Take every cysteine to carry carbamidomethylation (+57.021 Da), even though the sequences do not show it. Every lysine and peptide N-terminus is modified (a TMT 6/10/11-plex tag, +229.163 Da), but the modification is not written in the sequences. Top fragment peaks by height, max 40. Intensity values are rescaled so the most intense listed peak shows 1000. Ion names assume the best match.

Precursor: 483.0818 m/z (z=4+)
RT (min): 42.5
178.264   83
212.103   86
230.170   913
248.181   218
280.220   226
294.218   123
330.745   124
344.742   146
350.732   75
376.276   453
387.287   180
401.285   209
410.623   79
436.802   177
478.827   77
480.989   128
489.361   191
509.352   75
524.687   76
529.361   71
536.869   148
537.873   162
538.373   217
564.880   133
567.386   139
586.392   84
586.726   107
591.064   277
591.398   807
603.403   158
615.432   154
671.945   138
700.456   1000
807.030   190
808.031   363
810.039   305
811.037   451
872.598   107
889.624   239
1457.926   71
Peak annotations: 230.170 -> cleaved tag, 294.218 -> b1++, 344.742 -> b2++, 350.732 -> y4++, 376.276 -> y1+, 401.285 -> b3++, 410.623 -> b5+++, 436.802 -> b4++, 478.827 -> p-NH3++++, 480.989 -> b7+++, 489.361 -> y2+, 529.361 -> y5++, 564.880 -> y6++, 603.403 -> y3+, 615.432 -> b5++, 671.945 -> y8++, 700.456 -> y4+, 872.598 -> b4+
Call: KTLAKPNIK
Certainty: high
Mods: only the fixed ones; Mass error: +1.2 ppm; Intensity explained: 48%; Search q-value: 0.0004; From protein: Trifunctional enzyme subunit beta, mitochondrial (Hadhb, A0A8C2MCX5); Taxon: Cricetulus griseus; Neutral mass: 1928.298 Da; Order not fixed by the main ion series: none

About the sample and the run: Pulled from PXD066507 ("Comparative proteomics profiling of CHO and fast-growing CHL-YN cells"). Source organism: Cricetulus griseus. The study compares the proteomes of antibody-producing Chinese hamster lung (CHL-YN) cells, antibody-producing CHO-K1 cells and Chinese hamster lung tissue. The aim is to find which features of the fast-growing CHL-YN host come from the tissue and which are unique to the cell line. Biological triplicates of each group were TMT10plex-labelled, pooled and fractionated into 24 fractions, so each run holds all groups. Digest: trypsin. The instrument was Orbitrap Fusion Lumos, and the fragmentation method was HCD.